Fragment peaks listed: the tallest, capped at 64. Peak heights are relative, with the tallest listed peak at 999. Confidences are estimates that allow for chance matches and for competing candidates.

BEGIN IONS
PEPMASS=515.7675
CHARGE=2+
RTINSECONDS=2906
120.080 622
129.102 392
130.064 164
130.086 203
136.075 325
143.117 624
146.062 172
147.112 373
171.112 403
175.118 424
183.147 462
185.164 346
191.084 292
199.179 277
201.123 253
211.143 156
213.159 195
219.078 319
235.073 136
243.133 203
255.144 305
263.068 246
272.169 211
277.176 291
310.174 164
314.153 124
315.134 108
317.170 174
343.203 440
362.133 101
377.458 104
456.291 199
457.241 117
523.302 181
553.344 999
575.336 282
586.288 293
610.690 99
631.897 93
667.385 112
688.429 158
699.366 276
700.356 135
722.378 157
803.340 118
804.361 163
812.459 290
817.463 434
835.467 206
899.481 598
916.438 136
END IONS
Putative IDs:
* MSLIEFYK (prob. 99%)
Mods: none; Monoisotopic mass: 1029.5205 Da; Error: -0.1 ppm; Matched intensity: 30%; Backbone bonds with an ion: 7 of 7; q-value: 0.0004; Protein match: Putative actin-binding protein UNC-115 (unc-115, O77133); Residues whose order the peaks leave open: none
Fragment assignments: y1 at 147.112, y2 at 310.174, y3 at 457.241, y4 at 586.288, y5 at 699.366, y7 at 899.481, b2 at 219.078, y1-H2O at 129.102, y1-NH3 at 130.086, b3-H2O at 314.153, a2 at 191.084, imm F at 120.080, imm Y at 136.075

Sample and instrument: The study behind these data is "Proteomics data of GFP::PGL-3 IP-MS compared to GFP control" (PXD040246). Biological source: Caenorhabditis elegans. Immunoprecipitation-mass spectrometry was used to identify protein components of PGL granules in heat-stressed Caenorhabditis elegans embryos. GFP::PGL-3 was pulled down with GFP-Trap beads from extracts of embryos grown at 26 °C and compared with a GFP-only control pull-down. Recorded for this sample: material: embryos; treatment: heat stress (26 °C); extract: GFP-Trap immunoprecipitation. Peptides were generated by digestion with trypsin. Note that the data were acquired on Orbitrap Exploris 480 with HCD fragmentation.